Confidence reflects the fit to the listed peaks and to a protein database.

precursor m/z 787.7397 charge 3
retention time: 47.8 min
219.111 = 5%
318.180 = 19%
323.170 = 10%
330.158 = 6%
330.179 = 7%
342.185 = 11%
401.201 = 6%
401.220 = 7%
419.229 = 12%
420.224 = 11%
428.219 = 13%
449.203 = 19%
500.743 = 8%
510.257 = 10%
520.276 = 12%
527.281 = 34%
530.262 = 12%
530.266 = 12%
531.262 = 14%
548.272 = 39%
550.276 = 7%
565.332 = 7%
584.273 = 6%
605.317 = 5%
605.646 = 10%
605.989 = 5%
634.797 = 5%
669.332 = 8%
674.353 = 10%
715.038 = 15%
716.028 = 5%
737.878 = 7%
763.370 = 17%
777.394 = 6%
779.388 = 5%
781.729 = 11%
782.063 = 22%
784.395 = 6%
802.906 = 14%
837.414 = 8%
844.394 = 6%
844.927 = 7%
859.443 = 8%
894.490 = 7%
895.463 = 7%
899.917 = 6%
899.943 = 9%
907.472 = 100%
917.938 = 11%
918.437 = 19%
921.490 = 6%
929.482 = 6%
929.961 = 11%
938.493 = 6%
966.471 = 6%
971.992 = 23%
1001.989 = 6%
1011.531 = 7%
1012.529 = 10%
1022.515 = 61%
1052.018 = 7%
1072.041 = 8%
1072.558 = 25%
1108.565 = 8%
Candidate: FAVTEPLESDQLHDITIAAYK (0.90)
Formula: C107H165N25O35 | Share of listed intensity explained: 46% | Cleavages seen: 7 of 20 | From protein: SusD/RagB family nutrient-binding outer membrane lipoprotein (CE91St7_06630, A0A0K2HFU7) | Protein positions: 571-591 | Taxon: Phocaeicola dorei | Order not shown by the fragments: F1-A2, P6-E8, S9-H13, D14-T16, I17-K21
Ions assigned:
219.111 = 5% = b2+
318.180 = 19% = b3+
323.170 = 10% = ?
330.158 = 6% = ?
330.179 = 7% = ?
342.185 = 11% = ?
401.201 = 6% = internal-AVTE
401.220 = 7% = b4-H2O+
419.229 = 12% = b4+
420.224 = 11% = ?
428.219 = 13% = ?
449.203 = 19% = ?
500.743 = 8% = ?
510.257 = 10% = ?
520.276 = 12% = a5+
527.281 = 34% = ?
530.262 = 12% = b5-H2O+
530.266 = 12% = ?
531.262 = 14% = ?
548.272 = 39% = b5+
550.276 = 7% = ?
565.332 = 7% = y5+
584.273 = 6% = ?
605.317 = 5% = ?
605.646 = 10% = ?
605.989 = 5% = ?
634.797 = 5% = ?
669.332 = 8% = ?
674.353 = 10% = ?
715.038 = 15% = y19+++
716.028 = 5% = ?
737.878 = 7% = y13++
763.370 = 17% = ?
777.394 = 6% = ?
779.388 = 5% = ?
781.729 = 11% = precursor-H2O+++
782.063 = 22% = precursor-NH3+++
784.395 = 6% = ?
802.906 = 14% = ?
837.414 = 8% = ?
844.394 = 6% = ?
844.927 = 7% = ?
859.443 = 8% = ?
894.490 = 7% = y8+
895.463 = 7% = ?
899.917 = 6% = ?
899.943 = 9% = ?
907.472 = 100% = y16++
917.938 = 11% = ?
918.437 = 19% = ?
921.490 = 6% = ?
929.482 = 6% = ?
929.961 = 11% = ?
938.493 = 6% = ?
966.471 = 6% = ?
971.992 = 23% = y17++
1001.989 = 6% = ?
1011.531 = 7% = ?
1012.529 = 10% = ?
1022.515 = 61% = y18++
1052.018 = 7% = ?
1072.041 = 8% = y19++
1072.558 = 25% = ?
1108.565 = 8% = ?

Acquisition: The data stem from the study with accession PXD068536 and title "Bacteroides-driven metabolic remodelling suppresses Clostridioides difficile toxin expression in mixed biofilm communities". The sample was sourced from Phocaeicola dorei CL02T00C15. The study asks how Bacteroides species change Clostridioides difficile toxin expression in mixed biofilms. Proteomics compares Phocaeicola (Bacteroides) dorei biofilms grown alone with biofilms co-cultured with C. difficile, three biological replicates each. Biofilms in SAB+ medium under anaerobic conditions; tryptic digestion; label-free nanoLC (C18 PepSep) coupled to timsTOF Pro in DDA-PASEF mode. Experimental condition: strain: CL02T00C15; medium: SAB+ broth. Digestion: trypsin. Mass spectrometer: timsTOF Pro.